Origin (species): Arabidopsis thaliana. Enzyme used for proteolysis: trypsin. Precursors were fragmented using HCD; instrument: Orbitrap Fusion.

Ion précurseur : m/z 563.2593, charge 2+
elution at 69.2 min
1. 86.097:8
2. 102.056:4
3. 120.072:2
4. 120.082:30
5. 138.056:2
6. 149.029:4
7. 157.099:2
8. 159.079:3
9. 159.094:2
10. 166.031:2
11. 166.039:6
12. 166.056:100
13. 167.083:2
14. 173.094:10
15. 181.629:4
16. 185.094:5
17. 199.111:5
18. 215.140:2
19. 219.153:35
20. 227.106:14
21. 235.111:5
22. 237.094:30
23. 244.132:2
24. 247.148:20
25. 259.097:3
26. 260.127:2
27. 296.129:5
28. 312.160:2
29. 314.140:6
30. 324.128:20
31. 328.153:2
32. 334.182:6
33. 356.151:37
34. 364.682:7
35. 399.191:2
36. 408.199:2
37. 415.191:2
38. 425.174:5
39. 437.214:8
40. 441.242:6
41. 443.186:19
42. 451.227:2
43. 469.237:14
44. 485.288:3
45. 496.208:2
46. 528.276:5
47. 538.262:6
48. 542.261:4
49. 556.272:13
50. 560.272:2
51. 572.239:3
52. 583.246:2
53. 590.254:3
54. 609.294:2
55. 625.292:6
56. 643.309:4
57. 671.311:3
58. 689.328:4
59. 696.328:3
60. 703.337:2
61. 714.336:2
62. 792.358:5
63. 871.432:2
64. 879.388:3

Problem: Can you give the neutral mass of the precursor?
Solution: In daltons, 1124.504, from (m/z − 1.00728) × 2.

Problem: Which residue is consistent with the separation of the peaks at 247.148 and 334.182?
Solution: The two peaks differ by 87.034; this matches serine (S), residue mass 87.032.

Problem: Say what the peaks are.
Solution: 166.06 [y1+ +M[Oxidation]] | 237.09 [y2+ +A] | 324.13 [y3+ +S] | 437.21 [y4+ +I] | 792.36 [y7+ +PEE] | 879.39 [y8+ +S] | 247.15 [b2+ +VF] | 334.18 [b3+ +S] | 689.33 [b6+ +PEE] | 173.09 [y2-CH4SO+] | 260.13 [y3-CH4SO+] | 671.31 [b6-H2O+] | 871.43 [b8-H2O+] | 219.15 [a2+] | 157.10 [int. SP-CO] | 159.08 [int. SA] | 167.08 [int. SP-H2O] | 185.09 [int. SP] | 199.11 [int. PE-CO] | 227.11 [int. PE] | 235.11 [int. FS] | 259.10 [int. EE] | 296.13 [int. SPE-H2O] | 314.14 [int. SPE] | 356.15 [int. PEE] | 443.19 [int. SPEE] | 469.24 [int. PEEI] | 556.27 [int. PEEIS] | 86.10 [immonium L/I] | 102.06 [immonium E] | 120.08 [immonium F]

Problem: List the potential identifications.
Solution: {"VFSPEEISAM[Oxidation]": 0.99}

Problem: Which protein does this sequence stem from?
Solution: Heat shock 70 kDa protein BIP1 (BIP1, Q9LKR3), residues 145 to 154 (other genes whose proteins hold it: 4).

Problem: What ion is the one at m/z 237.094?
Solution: Assignment for m/z 237.094: y2+, i.e. the last 2 residues (AM), charge 1+.

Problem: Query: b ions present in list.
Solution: b2, b3 and b6.

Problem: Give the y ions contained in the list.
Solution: y1, y2, y3, y4, y7 and y8.